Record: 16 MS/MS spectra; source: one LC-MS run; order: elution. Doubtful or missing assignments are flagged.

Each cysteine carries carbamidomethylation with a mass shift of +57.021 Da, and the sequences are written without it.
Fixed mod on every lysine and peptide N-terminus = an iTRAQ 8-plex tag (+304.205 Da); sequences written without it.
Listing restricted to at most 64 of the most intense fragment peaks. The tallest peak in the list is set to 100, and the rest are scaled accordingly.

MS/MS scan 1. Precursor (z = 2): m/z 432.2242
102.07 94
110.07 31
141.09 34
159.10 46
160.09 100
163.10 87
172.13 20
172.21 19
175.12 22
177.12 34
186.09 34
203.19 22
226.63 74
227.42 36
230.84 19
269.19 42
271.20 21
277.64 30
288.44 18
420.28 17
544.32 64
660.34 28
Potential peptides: no peptide assigned
Observed mass: 862.434 Da

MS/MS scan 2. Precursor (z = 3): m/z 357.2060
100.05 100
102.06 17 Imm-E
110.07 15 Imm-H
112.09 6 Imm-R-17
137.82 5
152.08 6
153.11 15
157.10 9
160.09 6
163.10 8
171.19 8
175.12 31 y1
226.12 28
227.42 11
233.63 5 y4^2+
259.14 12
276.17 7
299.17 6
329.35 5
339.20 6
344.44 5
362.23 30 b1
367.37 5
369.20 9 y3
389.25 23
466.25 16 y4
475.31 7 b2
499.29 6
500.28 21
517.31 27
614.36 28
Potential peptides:
1) GLEPGHR, moderate
Observed mass: 1068.596 Da

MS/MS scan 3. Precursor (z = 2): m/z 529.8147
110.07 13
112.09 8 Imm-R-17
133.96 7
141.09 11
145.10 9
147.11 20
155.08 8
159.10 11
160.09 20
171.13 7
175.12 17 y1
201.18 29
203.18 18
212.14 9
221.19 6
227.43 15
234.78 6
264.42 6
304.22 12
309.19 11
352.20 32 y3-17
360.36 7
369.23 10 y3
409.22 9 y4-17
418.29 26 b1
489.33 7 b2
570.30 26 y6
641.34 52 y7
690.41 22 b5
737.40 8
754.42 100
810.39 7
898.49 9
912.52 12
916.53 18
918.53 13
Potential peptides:
1) LAGSGPPR, very weak
Observed mass: 1057.615 Da

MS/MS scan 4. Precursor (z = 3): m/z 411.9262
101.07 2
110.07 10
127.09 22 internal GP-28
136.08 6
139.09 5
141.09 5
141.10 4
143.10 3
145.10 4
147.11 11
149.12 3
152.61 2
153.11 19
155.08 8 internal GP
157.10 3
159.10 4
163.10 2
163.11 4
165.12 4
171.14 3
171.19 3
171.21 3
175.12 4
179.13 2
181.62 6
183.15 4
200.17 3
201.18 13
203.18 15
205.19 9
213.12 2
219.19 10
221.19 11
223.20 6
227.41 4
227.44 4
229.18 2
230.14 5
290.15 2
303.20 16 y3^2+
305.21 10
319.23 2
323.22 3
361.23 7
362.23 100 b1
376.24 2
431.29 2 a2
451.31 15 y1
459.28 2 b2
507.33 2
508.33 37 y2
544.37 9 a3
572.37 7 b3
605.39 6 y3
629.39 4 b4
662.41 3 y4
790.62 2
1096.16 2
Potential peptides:
1) GPIGPGK, moderate
Observed mass: 1232.757 Da

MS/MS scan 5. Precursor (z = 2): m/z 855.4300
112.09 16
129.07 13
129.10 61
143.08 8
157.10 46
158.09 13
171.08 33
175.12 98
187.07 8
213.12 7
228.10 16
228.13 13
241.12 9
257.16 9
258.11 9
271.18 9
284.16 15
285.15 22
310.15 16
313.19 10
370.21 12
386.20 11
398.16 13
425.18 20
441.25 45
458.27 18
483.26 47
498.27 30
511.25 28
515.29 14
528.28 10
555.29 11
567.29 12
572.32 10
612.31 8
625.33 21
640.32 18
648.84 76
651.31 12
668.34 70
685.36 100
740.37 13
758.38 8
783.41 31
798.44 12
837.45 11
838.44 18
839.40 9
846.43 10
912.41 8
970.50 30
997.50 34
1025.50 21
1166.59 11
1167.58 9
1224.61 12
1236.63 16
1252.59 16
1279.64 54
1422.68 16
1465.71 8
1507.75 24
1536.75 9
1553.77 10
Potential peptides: unknown
Observed mass: 1708.845 Da

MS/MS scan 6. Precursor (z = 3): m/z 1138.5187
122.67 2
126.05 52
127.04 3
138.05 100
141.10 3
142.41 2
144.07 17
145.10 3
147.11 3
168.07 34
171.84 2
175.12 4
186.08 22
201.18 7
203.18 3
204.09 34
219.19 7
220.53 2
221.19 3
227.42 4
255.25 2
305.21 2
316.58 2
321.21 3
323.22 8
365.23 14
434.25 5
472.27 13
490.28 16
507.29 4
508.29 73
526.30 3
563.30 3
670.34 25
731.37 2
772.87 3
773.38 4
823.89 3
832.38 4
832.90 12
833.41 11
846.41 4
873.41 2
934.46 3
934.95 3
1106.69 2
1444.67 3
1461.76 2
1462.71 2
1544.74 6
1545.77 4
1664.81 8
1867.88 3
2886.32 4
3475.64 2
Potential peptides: no reliable match
Observed mass: 3412.534 Da

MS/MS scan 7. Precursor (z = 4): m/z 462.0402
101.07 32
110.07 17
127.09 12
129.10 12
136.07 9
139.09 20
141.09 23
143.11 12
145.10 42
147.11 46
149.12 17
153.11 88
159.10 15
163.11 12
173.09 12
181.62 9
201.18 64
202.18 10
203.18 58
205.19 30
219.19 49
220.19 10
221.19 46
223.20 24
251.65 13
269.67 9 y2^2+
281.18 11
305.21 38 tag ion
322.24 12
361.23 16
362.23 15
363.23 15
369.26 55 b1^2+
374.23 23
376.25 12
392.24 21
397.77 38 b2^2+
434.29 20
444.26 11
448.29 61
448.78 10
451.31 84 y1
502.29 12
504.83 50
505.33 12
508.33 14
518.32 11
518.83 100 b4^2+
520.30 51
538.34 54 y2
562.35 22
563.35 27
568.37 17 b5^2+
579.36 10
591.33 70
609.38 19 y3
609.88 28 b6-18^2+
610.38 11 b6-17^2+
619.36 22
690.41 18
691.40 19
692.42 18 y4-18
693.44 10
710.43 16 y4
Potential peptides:
1) KGELVTASK, strong
Modifications: only the fixed ones; Elemental formula: C61[13C]21H145N20[15N]3O23; Precursor mass error: -9.9 ppm; Protein's organism: Capra hircus; Observed mass: 1844.132 Da

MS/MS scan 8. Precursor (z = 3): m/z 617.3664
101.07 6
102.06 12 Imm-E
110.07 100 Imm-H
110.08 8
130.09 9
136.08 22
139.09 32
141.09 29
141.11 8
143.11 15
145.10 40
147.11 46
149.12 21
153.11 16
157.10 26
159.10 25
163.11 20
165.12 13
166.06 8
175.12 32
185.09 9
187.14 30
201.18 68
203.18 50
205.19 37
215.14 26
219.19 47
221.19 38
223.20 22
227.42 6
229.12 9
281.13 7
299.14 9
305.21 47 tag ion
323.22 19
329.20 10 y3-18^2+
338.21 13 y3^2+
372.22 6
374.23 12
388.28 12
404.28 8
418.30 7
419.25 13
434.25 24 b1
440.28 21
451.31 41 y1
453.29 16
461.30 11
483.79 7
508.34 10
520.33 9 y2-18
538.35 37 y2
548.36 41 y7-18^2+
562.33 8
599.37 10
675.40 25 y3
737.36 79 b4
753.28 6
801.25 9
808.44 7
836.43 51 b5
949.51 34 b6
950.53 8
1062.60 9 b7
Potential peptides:
1) ESTDVIIIHSK, strong
Modifications: only the fixed ones; Elemental formula: C68[13C]14H140N20[15N]2O25; Precursor mass error: +0.2 ppm; Observed mass: 1849.077 Da

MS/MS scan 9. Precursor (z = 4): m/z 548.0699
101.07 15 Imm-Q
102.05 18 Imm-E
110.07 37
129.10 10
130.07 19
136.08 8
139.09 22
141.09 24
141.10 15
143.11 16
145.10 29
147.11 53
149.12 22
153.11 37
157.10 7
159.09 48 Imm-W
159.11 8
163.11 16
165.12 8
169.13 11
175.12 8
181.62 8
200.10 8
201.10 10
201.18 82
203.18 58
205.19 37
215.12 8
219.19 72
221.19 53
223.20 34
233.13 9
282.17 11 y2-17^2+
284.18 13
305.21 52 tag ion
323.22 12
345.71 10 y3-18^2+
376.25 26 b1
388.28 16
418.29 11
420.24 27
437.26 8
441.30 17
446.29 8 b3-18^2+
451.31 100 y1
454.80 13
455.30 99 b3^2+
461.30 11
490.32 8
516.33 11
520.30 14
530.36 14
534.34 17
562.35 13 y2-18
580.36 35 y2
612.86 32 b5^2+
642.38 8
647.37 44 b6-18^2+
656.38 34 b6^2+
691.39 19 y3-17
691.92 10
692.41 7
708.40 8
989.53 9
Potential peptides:
1) ATKWESVAQEK, strong
Modifications: only the fixed ones; Elemental formula: C77[13C]21H161N24[15N]3O28; Precursor mass error: -5.2 ppm; Observed mass: 2188.250 Da

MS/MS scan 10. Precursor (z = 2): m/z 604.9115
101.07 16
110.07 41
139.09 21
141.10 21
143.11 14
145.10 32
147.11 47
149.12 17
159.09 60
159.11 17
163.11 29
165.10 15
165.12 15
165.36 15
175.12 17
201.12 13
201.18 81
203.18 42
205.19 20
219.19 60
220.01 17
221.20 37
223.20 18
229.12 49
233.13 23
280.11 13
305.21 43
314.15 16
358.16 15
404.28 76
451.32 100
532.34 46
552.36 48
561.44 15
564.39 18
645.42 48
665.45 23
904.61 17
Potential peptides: unassigned
Observed mass: 1207.808 Da

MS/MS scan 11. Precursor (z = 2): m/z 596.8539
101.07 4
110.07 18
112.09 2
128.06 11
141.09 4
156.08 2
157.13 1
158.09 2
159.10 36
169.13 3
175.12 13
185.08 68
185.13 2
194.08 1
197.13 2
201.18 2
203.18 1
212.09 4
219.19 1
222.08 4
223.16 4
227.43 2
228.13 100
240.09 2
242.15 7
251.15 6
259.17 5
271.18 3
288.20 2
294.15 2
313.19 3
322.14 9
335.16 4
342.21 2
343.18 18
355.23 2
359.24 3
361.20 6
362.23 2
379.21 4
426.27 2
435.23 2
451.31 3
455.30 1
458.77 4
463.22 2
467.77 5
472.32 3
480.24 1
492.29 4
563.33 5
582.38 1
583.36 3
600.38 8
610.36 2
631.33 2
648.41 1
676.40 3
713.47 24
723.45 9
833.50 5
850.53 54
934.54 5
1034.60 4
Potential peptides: no reliable match
Observed mass: 1191.693 Da

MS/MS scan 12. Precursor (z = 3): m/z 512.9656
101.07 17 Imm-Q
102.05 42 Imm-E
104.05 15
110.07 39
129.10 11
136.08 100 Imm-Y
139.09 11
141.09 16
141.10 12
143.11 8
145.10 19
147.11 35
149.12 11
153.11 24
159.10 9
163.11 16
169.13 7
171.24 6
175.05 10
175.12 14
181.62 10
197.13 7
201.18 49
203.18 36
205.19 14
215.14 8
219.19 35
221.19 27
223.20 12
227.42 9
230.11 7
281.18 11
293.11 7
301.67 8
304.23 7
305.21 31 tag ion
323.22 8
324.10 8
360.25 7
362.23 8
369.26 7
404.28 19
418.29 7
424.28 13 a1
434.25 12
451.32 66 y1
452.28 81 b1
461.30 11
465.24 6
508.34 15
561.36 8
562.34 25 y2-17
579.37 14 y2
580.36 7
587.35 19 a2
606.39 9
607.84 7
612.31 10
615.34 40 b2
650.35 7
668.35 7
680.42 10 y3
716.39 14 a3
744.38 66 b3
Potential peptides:
1) FYELTQK, moderate
Observed mass: 1535.875 Da

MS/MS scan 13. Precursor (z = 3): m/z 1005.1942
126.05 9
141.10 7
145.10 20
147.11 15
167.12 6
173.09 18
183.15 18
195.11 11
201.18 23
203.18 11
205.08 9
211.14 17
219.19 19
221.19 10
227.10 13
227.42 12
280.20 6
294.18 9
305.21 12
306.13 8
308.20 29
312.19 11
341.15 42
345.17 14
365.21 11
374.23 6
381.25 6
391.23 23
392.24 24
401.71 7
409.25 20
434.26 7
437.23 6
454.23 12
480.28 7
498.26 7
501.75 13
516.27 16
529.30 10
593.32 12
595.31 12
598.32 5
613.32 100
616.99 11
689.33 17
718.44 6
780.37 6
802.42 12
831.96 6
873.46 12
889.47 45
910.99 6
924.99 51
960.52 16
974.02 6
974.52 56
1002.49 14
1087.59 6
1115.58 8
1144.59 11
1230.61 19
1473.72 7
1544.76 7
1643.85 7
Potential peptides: unassigned
Observed mass: 3012.561 Da

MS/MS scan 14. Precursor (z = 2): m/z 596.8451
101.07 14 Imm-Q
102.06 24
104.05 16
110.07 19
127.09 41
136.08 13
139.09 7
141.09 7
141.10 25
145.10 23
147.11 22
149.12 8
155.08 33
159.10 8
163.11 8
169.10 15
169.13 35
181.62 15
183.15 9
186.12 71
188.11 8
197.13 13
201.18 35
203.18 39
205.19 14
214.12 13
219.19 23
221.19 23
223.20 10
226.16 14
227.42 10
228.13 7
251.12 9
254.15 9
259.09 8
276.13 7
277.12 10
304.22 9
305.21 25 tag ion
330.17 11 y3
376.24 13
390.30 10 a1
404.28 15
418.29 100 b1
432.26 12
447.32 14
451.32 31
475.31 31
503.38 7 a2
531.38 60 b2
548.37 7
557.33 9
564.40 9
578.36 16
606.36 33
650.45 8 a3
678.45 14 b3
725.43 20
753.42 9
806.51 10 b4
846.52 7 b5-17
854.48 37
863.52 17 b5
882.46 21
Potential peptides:
1) LIFQGPVD, weak
Observed mass: 1191.676 Da

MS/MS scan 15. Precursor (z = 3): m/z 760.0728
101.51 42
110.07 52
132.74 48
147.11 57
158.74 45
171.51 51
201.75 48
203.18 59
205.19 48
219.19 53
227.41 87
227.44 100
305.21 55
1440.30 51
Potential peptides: no reliable match
Observed mass: 2277.197 Da

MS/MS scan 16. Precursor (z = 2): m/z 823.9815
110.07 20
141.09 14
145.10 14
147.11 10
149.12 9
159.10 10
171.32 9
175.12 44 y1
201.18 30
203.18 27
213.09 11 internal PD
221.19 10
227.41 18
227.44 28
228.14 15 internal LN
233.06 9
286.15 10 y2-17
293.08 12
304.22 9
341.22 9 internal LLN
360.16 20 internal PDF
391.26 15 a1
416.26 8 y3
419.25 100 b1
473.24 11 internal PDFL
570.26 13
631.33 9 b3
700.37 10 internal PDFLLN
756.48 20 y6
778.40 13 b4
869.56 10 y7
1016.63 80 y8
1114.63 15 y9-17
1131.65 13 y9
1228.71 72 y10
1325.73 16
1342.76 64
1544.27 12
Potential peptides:
1) NPDFLLNIIQR, strong
Modifications: only the fixed ones; Elemental formula: C68[13C]7H123N20[15N]O20; Precursor mass error: +1.6 ppm; Observed mass: 1645.948 Da

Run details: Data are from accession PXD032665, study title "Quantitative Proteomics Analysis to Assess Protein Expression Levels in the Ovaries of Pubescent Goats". Material from Capra hircus was analysed. The sample: strain: Anhui white goat; material: ovary; itraq mix: prepubertal and pubertal ovaries. Protease for the digest: trypsin. Analysis was carried out on Q Exactive HF.